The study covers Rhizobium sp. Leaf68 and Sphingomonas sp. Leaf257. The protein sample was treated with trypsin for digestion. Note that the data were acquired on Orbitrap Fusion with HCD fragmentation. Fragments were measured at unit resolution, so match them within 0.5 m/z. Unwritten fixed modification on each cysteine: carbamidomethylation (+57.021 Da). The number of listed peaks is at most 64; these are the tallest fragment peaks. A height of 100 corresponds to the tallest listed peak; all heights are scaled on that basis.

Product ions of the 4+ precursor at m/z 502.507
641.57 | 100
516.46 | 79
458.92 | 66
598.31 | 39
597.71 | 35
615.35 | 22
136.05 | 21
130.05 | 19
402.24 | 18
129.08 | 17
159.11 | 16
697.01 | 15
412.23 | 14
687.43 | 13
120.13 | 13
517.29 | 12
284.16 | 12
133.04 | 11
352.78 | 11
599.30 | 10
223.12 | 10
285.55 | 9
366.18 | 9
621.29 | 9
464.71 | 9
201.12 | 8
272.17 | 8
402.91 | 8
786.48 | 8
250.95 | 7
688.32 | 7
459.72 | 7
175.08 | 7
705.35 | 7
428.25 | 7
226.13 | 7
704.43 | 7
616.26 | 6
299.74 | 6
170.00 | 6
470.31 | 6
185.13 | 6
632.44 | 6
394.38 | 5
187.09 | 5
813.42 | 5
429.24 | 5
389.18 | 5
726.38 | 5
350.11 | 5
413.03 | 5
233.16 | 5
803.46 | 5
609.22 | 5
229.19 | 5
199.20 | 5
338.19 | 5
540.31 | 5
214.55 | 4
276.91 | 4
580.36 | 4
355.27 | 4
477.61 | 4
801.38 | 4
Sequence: KPGEWQSYDIVFERPR, 99%
Modified residues: none; Molecular formula: C92H135N25O26; Matched intensity: 63%; Bonds covered: 12 of 15; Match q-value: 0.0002
Fragment ions: 641.57 (y10 2+), 516.46 (y8 2+), 458.92 (y7 2+), 598.31 (b5), 597.71 (y9 2+), 136.05 (immonium Y), 402.24 (y6 2+), 159.11 (immonium W), 412.23 (b4), 687.43 (y5-NH3), 120.13 (immonium F), 352.78 (y5 2+), 599.30 (b5 M+1), 272.17 (y2), 688.32 (y5-NH3 M+1), 175.08 (y1), 705.35 (y11 2+), 428.25 (y3), 226.13 (b2), 704.43 (y5), 813.42 (b7), 726.38 (b6), 803.46 (y6), 540.31 (y4-NH3), 580.36 (b5-H2O)